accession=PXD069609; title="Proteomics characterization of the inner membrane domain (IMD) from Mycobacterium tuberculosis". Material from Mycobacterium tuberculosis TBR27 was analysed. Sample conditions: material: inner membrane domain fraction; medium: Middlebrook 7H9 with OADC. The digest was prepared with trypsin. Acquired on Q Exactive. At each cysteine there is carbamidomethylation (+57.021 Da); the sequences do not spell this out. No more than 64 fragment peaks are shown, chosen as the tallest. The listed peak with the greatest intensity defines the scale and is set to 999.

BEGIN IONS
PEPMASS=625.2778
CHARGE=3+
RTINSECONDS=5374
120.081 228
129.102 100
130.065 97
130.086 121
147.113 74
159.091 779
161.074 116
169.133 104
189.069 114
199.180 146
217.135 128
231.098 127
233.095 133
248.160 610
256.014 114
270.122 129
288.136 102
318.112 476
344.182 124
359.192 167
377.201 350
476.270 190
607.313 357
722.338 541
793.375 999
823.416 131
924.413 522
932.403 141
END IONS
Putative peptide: GMWTMTELMADMVETK, probability 0.99
Modifications: none; Molecular formula: C79H128N18O26S4; Theoretical neutral mass: 1872.8130 Da; Mass error: -0.8 ppm; Bond coverage: 9 of 15; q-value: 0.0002; From protein: Malate synthase G (glcB, P9WK17); Position in protein: 514-529; Observed mass: 1872.812 Da; Order not shown by the fragments: G1-M2, W3-L8
Labelled peaks: 129.102 [y1-H2O], 130.086 [y1-NH3], 147.113 [y1], 159.091 [imm W], 161.074 [a2], 189.069 [b2], 231.098 [internal-TE], 233.095 [internal-TM], 248.160 [y2], 270.122 [internal-WT-H2O], 288.136 [internal-WT], 318.112 [internal-MAD], 344.182 [internal-TEL], 359.192 [y3-H2O], 377.201 [y3], 476.270 [y4], 607.313 [y5], 722.338 [y6], 793.375 [y7], 924.413 [y8], 932.403 [b8-H2O]